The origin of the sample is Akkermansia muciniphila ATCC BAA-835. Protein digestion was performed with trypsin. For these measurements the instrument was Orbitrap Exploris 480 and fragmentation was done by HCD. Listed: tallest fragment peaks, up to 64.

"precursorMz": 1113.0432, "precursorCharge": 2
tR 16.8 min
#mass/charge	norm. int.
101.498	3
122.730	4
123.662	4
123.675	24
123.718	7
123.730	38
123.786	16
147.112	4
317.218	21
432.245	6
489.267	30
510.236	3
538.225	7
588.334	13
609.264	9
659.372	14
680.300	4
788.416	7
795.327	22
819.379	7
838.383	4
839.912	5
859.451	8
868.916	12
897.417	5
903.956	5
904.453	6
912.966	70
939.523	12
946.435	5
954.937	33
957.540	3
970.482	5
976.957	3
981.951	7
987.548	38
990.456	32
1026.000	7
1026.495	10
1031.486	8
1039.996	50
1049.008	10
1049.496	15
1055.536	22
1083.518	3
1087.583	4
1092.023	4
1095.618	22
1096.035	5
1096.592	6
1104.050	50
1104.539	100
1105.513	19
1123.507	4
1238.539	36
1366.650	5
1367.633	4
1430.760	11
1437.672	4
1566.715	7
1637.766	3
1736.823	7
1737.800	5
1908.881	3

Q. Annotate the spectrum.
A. 147.112 y1 | 317.218 y3 | 432.245 y4 | 489.267 y5 | 588.334 y6 | 659.372 y7 | 788.416 y8 | 859.451 y9 | 987.548 y10 | 1430.760 y14 | 912.966 y18++ | 970.482 y19++ | 1055.536 y21++ | 538.225 b5 | 609.264 b6 | 680.300 b7 | 795.327 b8 | 1123.507 b11 | 1238.539 b12 | 1437.672 b14 | 1566.715 b15 | 1637.766 b16 | 819.379 b16++ | 1736.823 b17 | 868.916 b17++ | 897.417 b18++ | 1908.881 b19 | 954.937 b19++ | 990.456 b20++ | 1039.996 b21++ | 903.956 y18-H2O++ | 904.453 y18-NH3++ | 1105.513 b11-H2O | 981.951 b20-NH3++ | 1031.486 b21-NH3++ | 1104.539 prec-NH3++

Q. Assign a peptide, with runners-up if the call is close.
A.
1. DAVDHAADRTADKAEAVGDAVK - 99%

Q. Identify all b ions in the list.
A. b5, b6, b7, b8, b11, b12, b14, b15, b16, b17, b18, b19, b20 and b21.

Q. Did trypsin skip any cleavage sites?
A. 2, namely after R9 and K13.

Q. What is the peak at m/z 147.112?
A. The ion y1 gives the peak at m/z 147.112; it corresponds to the last residue (K), charge 1+.

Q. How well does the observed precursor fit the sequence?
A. The calculated m/z comes out at 1113.0433, for an error of -0.1 ppm.